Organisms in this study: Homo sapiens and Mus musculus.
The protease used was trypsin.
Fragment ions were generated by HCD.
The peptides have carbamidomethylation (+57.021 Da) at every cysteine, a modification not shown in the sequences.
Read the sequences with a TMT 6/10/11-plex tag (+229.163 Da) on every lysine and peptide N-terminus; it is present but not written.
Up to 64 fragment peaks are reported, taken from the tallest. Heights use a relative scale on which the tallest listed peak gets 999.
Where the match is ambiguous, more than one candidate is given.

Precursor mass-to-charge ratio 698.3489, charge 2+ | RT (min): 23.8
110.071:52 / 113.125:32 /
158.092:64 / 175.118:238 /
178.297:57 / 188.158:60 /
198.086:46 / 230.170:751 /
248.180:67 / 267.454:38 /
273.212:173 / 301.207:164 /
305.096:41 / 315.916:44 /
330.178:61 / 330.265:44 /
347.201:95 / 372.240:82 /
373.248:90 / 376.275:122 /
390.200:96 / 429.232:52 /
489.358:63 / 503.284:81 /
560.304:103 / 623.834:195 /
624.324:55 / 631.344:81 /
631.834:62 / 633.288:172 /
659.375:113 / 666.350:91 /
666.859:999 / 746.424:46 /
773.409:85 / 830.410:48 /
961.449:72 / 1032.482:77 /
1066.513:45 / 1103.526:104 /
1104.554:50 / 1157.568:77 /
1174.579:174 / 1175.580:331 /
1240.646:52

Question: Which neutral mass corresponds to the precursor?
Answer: Mass (neutral) 1394.683 Da, computed as (m/z − 1.00728) × 2.

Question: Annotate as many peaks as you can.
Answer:
- y1 +R, 175.118
- y3 +TA, 347.201
- b1 +A, 301.207
- b2 +A, 372.240
- b3 +M, 503.284
- b4 +G, 560.304
- b5 +V, 659.375
- b6 +N, 773.409
- y1-NH3, 158.092
- y3-NH3, 330.178
- b8-NH3, 1032.482
- a1, 273.212
- prec-CH4SO^2, 666.350
- whole tag, 230.170

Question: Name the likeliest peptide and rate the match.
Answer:
* AAMGVNM[Oxidation]ETAR (confidence 99%)

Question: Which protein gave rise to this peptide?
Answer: V-type proton ATPase subunit B, kidney isoform (ATP6V1B1, P15313, Homo sapiens), residues 226 to 236 (not unique: other genes encoding it, 3).

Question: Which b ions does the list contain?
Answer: b1, b2, b3, b4, b5 and b6.

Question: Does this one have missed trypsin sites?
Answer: There are none.